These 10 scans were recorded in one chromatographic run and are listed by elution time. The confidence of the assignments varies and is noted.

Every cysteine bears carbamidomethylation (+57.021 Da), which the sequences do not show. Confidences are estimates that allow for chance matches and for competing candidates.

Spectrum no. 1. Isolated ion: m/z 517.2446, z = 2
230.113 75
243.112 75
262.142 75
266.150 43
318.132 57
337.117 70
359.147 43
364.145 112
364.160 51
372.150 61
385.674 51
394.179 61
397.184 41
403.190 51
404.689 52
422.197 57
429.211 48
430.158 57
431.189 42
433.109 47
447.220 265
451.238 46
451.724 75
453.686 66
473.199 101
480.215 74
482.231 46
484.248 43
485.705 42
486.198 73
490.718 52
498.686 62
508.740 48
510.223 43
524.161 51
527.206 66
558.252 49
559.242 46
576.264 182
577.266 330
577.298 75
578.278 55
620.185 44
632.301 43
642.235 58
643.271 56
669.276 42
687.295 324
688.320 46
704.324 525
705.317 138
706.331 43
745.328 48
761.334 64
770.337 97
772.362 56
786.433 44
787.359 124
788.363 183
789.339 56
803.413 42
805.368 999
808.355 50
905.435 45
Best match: EVTQENADK (very likely, 85%)
Mass error: +2.2 ppm; Explained intensity: 51%
Peak labels: 262.142 -> y2, 447.220 -> y4, 576.264 -> y5, 704.324 -> y6, 805.368 -> y7, 403.190 -> y7(2+), 772.362 -> b7, 429.211 -> y4-18, 558.252 -> y5-18, 559.242 -> y5-17, 687.295 -> y6-17, 787.359 -> y7-18, 394.179 -> y7-18(2+), 508.740 -> parent-17(2+), 230.113 -> internal-TQ, 372.150 -> internal-QEN, 430.158 -> internal-ENAD, 473.199 -> internal-TQEN

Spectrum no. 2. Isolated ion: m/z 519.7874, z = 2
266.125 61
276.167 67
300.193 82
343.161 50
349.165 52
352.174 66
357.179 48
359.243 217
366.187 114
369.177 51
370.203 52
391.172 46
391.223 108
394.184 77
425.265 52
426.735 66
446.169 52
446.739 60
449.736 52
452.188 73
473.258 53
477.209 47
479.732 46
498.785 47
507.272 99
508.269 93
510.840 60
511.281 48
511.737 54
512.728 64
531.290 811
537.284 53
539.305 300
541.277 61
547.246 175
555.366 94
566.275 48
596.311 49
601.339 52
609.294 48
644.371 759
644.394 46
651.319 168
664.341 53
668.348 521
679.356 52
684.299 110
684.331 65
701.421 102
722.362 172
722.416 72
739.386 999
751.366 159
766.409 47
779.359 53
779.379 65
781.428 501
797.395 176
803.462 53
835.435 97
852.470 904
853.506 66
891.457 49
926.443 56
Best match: SVIAENHIR (very likely, 95%)
Mass error: -1.5 ppm; Explained intensity: 41%
Peak labels: 425.265 -> y3, 539.305 -> y4, 668.348 -> y5, 739.386 -> y6, 370.203 -> y6(2+), 852.470 -> y7, 426.735 -> y7(2+), 300.193 -> b3, 751.366 -> b7, 651.319 -> y5-17, 722.362 -> y6-17, 835.435 -> y7-17, 596.311 -> b6-18, 511.281 -> parent-17(2+), 452.188 -> internal-AENH

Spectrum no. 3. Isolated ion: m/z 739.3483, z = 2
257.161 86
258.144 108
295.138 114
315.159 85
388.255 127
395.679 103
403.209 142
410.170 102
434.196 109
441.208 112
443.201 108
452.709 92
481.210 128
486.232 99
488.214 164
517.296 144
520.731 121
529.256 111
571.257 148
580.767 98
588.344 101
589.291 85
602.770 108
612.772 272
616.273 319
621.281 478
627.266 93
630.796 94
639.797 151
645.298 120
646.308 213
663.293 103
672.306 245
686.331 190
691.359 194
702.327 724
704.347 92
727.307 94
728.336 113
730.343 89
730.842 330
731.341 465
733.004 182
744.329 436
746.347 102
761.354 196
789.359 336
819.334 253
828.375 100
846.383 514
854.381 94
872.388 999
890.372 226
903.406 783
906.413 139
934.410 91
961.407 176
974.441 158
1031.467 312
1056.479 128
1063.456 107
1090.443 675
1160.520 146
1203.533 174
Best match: REESMGEAAELQK (likely, 70%)
Peak labels: 388.255 -> y3, 517.296 -> y4, 588.344 -> y5, 819.334 -> b7, 410.170 -> b7(2+), 890.372 -> b8, 961.407 -> b9, 481.210 -> b9(2+), 1090.443 -> b10, 1203.533 -> b11, 257.161 -> y2-18, 258.144 -> y2-17, 730.343 -> parent-18(2+), 730.842 -> parent-17(2+), 731.341 -> parent-17(2+) 13C

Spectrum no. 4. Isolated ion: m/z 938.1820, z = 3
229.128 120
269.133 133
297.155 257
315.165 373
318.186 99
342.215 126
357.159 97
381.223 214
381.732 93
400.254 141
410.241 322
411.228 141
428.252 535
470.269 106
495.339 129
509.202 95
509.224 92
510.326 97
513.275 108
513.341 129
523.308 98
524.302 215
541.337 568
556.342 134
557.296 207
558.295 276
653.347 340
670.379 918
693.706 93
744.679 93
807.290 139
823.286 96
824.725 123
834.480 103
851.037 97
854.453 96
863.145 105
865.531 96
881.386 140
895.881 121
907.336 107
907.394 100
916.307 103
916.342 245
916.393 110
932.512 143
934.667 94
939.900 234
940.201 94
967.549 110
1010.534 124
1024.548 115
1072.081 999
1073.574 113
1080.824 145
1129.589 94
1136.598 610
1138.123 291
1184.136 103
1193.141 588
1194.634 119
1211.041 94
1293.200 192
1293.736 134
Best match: LNSLLEPNGQLILNEGGGQGSVIKPHK (very likely, 90%)
Mass error: -0.0 ppm; Explained intensity: 55%
Peak labels: 381.223 -> y3, 865.531 -> y8, 1072.081 -> y21(2+), 1136.598 -> y22(2+), 1193.141 -> y23(2+), 1293.200 -> y25(2+), 315.165 -> b3, 428.252 -> b4, 541.337 -> b5, 670.379 -> b6, 1184.136 -> y23-18(2+), 297.155 -> b3-18, 410.241 -> b4-18, 411.228 -> b4-17, 524.302 -> b5-17, 653.347 -> b6-17, 400.254 -> a4, 513.341 -> a5, 932.512 -> parent-17(3+)

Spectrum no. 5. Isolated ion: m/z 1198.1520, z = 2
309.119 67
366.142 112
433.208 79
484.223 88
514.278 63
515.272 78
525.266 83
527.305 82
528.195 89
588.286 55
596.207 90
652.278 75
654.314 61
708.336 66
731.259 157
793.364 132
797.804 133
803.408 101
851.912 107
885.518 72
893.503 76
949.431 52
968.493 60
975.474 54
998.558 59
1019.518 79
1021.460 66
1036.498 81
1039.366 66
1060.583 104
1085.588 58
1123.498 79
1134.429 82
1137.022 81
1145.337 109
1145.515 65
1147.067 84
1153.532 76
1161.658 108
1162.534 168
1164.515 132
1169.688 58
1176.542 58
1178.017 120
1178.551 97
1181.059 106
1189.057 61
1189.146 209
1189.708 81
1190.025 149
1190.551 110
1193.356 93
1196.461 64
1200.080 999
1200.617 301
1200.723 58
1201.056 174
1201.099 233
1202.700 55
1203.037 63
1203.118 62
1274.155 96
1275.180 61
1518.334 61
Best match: no confident match

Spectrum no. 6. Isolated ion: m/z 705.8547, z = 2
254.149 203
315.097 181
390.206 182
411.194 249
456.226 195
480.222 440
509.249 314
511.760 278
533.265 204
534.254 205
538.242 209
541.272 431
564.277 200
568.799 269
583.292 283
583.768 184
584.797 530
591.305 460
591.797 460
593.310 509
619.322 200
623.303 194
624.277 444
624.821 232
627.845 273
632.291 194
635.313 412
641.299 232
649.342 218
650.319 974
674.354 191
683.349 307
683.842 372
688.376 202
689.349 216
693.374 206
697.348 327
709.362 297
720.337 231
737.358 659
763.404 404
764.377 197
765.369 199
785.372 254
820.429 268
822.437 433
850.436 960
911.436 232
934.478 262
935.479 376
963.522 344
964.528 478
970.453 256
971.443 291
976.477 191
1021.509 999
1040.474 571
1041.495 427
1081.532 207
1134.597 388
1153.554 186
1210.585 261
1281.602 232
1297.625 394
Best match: none found

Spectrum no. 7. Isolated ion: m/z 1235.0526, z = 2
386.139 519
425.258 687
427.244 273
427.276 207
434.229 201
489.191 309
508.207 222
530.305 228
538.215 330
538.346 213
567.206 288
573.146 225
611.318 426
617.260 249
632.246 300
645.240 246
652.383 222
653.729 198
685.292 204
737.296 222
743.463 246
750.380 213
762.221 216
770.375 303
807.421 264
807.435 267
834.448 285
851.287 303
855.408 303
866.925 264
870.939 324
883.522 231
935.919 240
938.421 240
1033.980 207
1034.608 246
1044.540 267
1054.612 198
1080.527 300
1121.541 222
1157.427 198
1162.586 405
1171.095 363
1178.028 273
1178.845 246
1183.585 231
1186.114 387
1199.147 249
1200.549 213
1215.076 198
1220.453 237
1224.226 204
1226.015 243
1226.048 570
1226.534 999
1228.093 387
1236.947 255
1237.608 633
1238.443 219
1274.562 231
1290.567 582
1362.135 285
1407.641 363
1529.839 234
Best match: none found

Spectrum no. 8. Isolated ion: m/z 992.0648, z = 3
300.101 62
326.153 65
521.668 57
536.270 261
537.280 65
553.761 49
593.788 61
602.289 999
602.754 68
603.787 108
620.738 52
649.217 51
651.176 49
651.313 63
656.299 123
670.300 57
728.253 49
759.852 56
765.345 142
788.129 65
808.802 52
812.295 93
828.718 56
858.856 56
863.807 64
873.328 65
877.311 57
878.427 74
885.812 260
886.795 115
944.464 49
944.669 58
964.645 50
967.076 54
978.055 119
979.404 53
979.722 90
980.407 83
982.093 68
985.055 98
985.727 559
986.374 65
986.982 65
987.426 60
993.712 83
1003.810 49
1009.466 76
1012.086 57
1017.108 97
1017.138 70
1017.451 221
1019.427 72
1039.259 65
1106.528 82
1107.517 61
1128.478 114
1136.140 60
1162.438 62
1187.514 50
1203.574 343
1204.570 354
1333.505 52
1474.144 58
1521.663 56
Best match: no confident match

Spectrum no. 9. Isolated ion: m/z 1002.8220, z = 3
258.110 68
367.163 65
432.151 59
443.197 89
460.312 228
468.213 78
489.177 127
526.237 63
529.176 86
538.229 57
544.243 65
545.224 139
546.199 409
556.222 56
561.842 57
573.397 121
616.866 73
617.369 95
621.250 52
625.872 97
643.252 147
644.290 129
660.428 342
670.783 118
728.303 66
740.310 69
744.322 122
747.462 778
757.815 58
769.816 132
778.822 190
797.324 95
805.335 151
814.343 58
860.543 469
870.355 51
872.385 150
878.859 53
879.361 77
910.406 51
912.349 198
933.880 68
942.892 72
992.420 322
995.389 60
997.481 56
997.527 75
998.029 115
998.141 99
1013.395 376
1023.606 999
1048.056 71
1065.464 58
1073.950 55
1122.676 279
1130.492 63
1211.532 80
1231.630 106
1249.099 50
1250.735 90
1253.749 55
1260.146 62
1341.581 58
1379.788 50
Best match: no confident match

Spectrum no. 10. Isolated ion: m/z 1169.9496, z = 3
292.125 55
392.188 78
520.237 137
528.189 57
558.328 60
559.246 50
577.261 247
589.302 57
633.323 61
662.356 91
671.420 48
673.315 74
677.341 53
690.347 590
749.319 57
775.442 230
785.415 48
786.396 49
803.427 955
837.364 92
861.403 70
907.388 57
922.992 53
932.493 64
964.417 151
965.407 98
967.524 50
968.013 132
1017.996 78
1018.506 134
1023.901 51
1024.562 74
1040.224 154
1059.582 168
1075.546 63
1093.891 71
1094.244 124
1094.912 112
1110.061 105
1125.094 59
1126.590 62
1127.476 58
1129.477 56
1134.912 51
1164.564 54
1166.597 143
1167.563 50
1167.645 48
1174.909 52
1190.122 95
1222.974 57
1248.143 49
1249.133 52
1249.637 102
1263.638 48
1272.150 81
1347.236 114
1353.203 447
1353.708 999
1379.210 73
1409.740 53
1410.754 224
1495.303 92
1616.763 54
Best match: no confident match

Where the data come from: The sample was taken from Adineta vaga. Recorded for this sample: material: whole animal soluble protein extract. Proteolytic enzyme: trypsin. Instrument = timsTOF Pro.